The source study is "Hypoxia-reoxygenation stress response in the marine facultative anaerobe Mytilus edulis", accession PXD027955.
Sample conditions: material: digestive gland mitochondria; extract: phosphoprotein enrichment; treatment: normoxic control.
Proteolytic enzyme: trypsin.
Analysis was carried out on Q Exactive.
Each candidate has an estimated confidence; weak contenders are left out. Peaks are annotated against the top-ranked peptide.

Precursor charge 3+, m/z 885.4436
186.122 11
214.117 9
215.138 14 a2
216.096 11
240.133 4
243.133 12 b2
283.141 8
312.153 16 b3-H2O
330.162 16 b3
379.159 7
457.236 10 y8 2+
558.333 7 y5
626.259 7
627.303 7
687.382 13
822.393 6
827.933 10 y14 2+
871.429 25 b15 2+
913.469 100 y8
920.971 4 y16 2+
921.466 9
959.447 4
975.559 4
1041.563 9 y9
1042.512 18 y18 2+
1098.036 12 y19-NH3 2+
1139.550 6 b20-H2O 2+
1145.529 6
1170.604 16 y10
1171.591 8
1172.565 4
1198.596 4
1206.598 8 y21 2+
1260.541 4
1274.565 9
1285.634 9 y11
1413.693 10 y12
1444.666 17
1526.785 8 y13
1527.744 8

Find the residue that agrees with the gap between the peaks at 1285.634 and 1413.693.
Gap: 128.059 | Match: glutamine (Q) | Residue mass: 128.059

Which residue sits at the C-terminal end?
Arginine (R)

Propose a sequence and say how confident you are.
LESLQNEADKLQDEKPEEAQAIR (confidence 0.99)